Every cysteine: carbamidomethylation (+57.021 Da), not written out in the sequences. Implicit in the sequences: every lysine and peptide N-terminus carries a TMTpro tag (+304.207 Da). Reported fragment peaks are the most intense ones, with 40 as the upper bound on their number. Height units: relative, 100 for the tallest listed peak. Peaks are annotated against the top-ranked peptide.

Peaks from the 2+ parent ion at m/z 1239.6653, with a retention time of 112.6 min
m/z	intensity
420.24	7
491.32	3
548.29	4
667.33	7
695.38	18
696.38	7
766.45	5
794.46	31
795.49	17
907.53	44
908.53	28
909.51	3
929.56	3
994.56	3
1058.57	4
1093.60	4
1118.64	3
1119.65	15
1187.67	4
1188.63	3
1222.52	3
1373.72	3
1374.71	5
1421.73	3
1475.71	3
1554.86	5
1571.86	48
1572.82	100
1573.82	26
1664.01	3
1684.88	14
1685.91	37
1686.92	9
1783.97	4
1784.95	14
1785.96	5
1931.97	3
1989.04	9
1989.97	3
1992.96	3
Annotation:
420.24: b1
491.32: b2
548.29: b3
667.33: a4
695.38: b4
696.38: b4 iso1
766.45: a5
794.46: b5
795.49: b5 iso1
907.53: b6
908.53: b6 iso1
929.56: y9
994.56: y18^2
1058.57: y10
1187.67: y11
1188.63: y11 iso1
1373.72: y12
1554.86: y14-NH3
1571.86: y14
1684.88: y15
1783.97: y16
Sequence: DAGFVLPTWEELTEVVAAAR
Chance of being right: 99%
Chemical formula: C107[13C]7H177N25[15N]2O34; Calculated mass: 2477.3127 Da; Error: +1.4 ppm; Share of listed intensity explained: 51%; Bond coverage: 10 of 19; Order taken from the database: P7-T8, L12-R20

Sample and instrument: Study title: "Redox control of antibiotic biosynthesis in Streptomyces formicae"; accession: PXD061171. The analysed material came from Streptomyces formicae. The sample: material: whole-cell biomass; medium: SFM agar; time: 5 days growth. The peptides result from digestion with trypsin. Instrument: Orbitrap Eclipse (fragmentation by CID). Fragment masses are of low resolution, good to about 0.5 m/z.